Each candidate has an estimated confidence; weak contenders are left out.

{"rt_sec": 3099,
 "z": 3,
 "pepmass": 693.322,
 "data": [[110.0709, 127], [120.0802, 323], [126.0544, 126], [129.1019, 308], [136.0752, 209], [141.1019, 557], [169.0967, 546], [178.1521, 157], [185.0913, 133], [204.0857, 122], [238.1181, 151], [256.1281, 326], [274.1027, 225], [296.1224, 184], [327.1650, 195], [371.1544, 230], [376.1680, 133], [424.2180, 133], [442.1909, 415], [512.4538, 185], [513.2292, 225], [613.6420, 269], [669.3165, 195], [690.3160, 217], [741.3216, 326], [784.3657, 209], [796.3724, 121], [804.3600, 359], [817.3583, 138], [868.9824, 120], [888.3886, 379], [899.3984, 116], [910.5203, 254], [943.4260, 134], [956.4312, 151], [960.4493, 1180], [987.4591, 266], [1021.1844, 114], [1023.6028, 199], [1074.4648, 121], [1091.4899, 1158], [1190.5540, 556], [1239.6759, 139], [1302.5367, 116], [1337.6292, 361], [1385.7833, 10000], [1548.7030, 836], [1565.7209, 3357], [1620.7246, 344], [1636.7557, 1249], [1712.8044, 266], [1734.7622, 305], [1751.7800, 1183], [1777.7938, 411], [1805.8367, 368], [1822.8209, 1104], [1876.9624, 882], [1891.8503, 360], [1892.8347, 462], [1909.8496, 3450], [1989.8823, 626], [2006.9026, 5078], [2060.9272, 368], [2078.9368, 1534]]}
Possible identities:
1) APSADAPMFVMGVNHEKYN [confident, 99%]
Formula: C91H136N24O28S2
Cleavages seen: 14 of 18
Observed mass: 2076.944 Da
Order taken from the database: P7-M8, G12-V13, H15-E16, Y18-N19
Explained peaks:
imm(H): 110.0709
imm(F): 120.0802
imm(Y): 136.0752
a2: 141.1019
b2: 169.0967
internal PS: 185.0913
b3-H2O: 238.1181
b3: 256.1281
internal SAD: 274.1027
y2: 296.1224
b4: 327.1650
internal PSAD: 371.1544
internal PMF: 376.1680
y3: 424.2180
b5: 442.1909
b6: 513.2292
y11²⁺: 669.3165
y5: 690.3160
b8: 741.3216
y6: 804.3600
b9: 888.3886
y8-NH3: 943.4260
y8: 960.4493
b10: 987.4591
y9-NH3: 1074.4648
y9: 1091.4899
y10: 1190.5540
y11: 1337.6292
y13-NH3: 1548.7030
y13: 1565.7209
y14: 1636.7557
y15-NH3: 1734.7622
y15: 1751.7800
y16: 1822.8209
y17-H2O: 1891.8503
y17-NH3: 1892.8347
y17: 1909.8496
y18-NH3: 1989.8823
y18: 2006.9026

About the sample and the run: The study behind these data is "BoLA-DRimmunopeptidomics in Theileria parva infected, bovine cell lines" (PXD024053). The biological source of the sample is Bos taurus. Cell lysis, BoLA-I depletion then BoLA-DR immunoaffinity capture (ILA-21), acid elution, RP-HPLC fractionation with odd/even pooling; nanoLC-MS/MS on PepMap C18, HCD top20 on Orbitrap Fusion Lumos or Q Exactive HF-X. The peptides were not produced by a protease digestion step.